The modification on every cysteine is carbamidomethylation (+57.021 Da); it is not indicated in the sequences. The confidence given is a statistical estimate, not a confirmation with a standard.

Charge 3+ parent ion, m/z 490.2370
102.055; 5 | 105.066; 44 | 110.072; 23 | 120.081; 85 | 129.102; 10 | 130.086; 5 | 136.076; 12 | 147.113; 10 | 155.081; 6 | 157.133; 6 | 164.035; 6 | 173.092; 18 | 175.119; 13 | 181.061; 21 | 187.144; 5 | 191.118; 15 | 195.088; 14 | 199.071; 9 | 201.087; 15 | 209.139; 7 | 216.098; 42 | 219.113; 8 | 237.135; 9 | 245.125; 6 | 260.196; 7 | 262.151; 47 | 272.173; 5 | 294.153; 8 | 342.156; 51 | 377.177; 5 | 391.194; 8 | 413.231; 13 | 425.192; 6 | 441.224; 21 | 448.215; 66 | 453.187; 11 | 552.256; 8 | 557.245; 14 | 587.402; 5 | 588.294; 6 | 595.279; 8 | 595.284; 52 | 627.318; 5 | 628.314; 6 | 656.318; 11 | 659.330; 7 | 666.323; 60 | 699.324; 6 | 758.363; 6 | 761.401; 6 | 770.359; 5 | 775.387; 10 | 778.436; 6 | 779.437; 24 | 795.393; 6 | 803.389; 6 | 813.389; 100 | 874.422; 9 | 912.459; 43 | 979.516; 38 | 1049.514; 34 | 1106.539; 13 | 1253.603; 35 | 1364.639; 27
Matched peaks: 175.12 -> y1 +R | 262.15 -> y2 +S | 391.19 -> y3 +E | 448.22 -> y4 +G | 595.28 -> y5 +F | 666.32 -> y6 +A | 813.39 -> y7 +F | 912.46 -> y8 +V | 1049.51 -> y9 +H | 1106.54 -> y10 +G | 1253.60 -> y11 +F | 216.10 -> b2 +SQ | 557.25 -> b5 +FGH | 656.32 -> b6 +V | 803.39 -> b7 +F | 874.42 -> b8 +A | 245.13 -> y2-NH3 | 1364.64 -> y12-NH3 | 199.07 -> b2-NH3 | 595.28 -> b11-H2O++ | 775.39 -> a7 | 191.12 -> int(FA-CO) | 195.09 -> int(GH) | 209.14 -> int(HV-CO) | 219.11 -> int(FA) | 237.14 -> int(HV) | 342.16 -> int(FGH) | 441.22 -> int(FGHV) | 102.06 -> immonium E | 110.07 -> immonium H | 120.08 -> immonium F
Peptide candidates:
* SQFGHVFAFGESR (very high, 99%)
Theoretical neutral mass: 1467.6895 Da
Share of listed intensity explained: 71%
Bond coverage: 11 of 12
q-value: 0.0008
Neutral mass: 1467.689 Da

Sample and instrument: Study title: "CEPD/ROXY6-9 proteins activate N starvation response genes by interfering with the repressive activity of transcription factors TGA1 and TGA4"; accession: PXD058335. The sample analysed here came from Arabidopsis thaliana. Experimental condition: strain: Col-0; material: root; treatment: biotin 150 µM, 1 h; extract: streptavidin pull-down of biotinylated proteins. Enzyme: trypsin. Mass spectrometer used: Q Exactive HF. Charge deconvolution was applied to those fragments whose charge was readable.